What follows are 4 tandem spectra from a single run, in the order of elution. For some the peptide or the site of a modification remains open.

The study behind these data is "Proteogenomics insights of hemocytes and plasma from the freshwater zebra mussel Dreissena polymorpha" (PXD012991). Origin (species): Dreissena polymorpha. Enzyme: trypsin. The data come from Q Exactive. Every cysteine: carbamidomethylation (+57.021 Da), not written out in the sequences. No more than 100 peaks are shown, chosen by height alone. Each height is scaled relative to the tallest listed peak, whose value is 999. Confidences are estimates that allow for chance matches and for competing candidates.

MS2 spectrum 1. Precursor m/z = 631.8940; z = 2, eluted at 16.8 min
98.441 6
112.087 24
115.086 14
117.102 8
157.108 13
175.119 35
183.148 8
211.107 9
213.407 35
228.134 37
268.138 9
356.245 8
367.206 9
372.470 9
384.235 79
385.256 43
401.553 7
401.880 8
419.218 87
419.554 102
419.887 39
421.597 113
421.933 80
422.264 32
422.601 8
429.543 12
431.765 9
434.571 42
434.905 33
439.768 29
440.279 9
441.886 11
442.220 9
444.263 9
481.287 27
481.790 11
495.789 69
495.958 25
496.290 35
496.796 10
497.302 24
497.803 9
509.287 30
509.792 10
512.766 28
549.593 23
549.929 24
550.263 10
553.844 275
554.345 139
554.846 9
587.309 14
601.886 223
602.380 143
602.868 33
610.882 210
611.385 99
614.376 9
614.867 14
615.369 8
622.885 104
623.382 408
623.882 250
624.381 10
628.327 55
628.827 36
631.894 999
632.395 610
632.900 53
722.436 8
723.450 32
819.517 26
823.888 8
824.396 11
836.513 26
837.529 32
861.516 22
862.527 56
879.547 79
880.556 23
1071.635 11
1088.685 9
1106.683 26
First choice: VQRPIQRPIR (very strong)
From protein: Uncharacterized protein (DPMN_131114, A0A9D4H414)
Matched peaks:
175.119  y1
385.256  y3
879.547  y7
440.279  y7++
228.134  b2
384.235  b3
481.287  b4
722.436  b6
439.768  b7++
157.108  y1-H2O
862.527  y7-NH3
431.765  y7-NH3++
211.107  b2-NH3
367.206  b3-NH3
1071.635  b9-NH3
356.245  a3
622.885  parent-H2O++
623.382  parent-NH3++
631.894  parent++
112.087  Imm-R-NH3
623.882  parent-NH3++ 13C
624.381  parent-NH3++ 13C2
632.395  parent++ 13C
632.900  parent++ 13C2
880.556  y7 13C

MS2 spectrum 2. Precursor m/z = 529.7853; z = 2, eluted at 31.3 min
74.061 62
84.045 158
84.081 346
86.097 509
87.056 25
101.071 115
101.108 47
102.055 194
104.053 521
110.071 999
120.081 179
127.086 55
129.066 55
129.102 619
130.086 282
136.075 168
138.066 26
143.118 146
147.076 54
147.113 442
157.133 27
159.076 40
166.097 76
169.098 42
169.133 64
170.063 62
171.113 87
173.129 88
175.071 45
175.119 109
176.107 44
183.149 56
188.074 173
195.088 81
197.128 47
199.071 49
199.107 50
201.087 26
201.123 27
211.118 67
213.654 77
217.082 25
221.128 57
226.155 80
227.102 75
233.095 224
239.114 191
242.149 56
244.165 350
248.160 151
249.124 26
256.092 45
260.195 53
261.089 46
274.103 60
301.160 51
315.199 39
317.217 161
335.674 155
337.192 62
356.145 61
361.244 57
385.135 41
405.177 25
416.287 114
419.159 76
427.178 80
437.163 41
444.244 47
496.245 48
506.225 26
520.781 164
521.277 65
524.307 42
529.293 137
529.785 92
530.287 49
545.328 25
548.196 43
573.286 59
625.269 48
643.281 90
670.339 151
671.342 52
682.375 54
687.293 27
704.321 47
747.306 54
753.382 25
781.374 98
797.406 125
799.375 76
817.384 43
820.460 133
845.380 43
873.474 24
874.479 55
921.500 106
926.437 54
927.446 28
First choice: HTFQEVGLK (very strong)
From protein: Vacuolar protein sorting-associated protein 41 homolog (DPMN_060078, A0A9D4C4Y4)
Matched peaks:
147.113  y1
260.195  y2
317.217  y3
416.287  y4
545.328  y5
337.192  y6++
820.460  y7
921.500  y8
239.114  b2
643.281  b5
799.375  b7
129.102  y1-H2O
130.086  y1-NH3
625.269  b5-H2O
781.374  b7-H2O
211.118  a2
520.781  parent-H2O++
529.785  parent++
405.177  int(FQE)
506.225  int(TFQE)
74.061  Imm-T
84.045  Imm-E-H2O
84.081  Imm-K-NH3
86.097  Imm-L/I
101.071  Imm-Q
101.108  Imm-K
102.055  Imm-E
110.071  Imm-H
120.081  Imm-F
530.287  parent++ 13C

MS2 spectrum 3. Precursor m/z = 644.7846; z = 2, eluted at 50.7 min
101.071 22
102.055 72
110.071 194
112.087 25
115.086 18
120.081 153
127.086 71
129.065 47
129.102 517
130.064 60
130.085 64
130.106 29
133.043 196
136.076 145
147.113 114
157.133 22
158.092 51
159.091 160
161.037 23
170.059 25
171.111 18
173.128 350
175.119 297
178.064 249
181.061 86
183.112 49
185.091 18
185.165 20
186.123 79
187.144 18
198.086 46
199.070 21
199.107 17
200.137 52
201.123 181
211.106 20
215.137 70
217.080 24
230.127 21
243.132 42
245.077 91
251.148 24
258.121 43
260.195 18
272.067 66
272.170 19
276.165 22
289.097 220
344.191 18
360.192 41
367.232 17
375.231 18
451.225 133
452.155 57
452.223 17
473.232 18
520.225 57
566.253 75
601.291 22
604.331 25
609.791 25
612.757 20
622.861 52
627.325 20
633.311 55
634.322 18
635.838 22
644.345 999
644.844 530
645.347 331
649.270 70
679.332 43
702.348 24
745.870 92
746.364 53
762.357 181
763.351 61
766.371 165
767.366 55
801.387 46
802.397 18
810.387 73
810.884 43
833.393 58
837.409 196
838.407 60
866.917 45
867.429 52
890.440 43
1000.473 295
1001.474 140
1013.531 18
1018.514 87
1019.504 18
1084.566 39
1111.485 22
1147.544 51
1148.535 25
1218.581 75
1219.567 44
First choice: CQYASIDFER (very strong)
From protein: Uncharacterized protein (DPMN_076424, A0A9D3YK29)
Matched peaks:
175.119  y1
451.225  y3
566.253  y4
679.332  y5
766.371  y6
837.409  y7
1000.473  y8
289.097  b2
452.155  b3
158.092  y1-NH3
1111.485  y9-NH3
272.067  b2-NH3
133.043  a1
101.071  Imm-Q
102.055  Imm-E
112.087  Imm-R-NH3
120.081  Imm-F
136.076  Imm-Y
838.407  y7 13C
1001.474  y8 13C

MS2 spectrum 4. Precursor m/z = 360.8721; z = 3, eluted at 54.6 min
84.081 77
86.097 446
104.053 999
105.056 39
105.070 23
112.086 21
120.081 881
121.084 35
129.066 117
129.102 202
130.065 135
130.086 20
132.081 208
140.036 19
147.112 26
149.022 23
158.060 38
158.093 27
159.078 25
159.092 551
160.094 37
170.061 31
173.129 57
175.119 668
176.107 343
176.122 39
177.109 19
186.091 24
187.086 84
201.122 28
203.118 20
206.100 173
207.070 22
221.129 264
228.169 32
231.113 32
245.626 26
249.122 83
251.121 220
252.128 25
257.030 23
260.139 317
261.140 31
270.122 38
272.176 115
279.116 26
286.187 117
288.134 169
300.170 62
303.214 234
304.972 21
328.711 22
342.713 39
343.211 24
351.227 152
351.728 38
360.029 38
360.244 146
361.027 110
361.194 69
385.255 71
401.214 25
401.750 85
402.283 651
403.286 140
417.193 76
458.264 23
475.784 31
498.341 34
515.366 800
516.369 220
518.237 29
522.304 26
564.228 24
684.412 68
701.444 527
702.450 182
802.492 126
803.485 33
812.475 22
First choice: MFTWLVKR (weak) or MFTWIVKR (weak)
Matched peaks (best match):
175.119  y1
303.214  y2
402.283  y3
515.366  y4
701.444  y5
351.227  y5++
802.492  y6
401.750  y6++
279.116  b2
158.093  y1-NH3
286.187  y2-NH3
385.255  y3-NH3
498.341  y4-NH3
684.412  y5-NH3
342.713  y5-NH3++
251.121  a2
221.129  int(FT-CO)
228.169  int(VK)
231.113  int(FT-H2O)
249.122  int(FT)
260.139  int(TW-CO)
270.122  int(TW-H2O)
272.176  int(WL-CO)
288.134  int(TW)
300.170  int(WL)
84.081  Imm-K-NH3
86.097  Imm-L/I
104.053  Imm-M
112.086  Imm-R-NH3
120.081  Imm-F
159.092  Imm-W
105.056  Imm-M 13C
121.084  Imm-F 13C
160.094  Imm-W 13C
176.122  y1 13C
261.140  int(TW-CO) 13C
343.211  y5-NH3++ 13C
351.728  y5++ 13C
403.286  y3 13C
516.369  y4 13C
702.450  y5 13C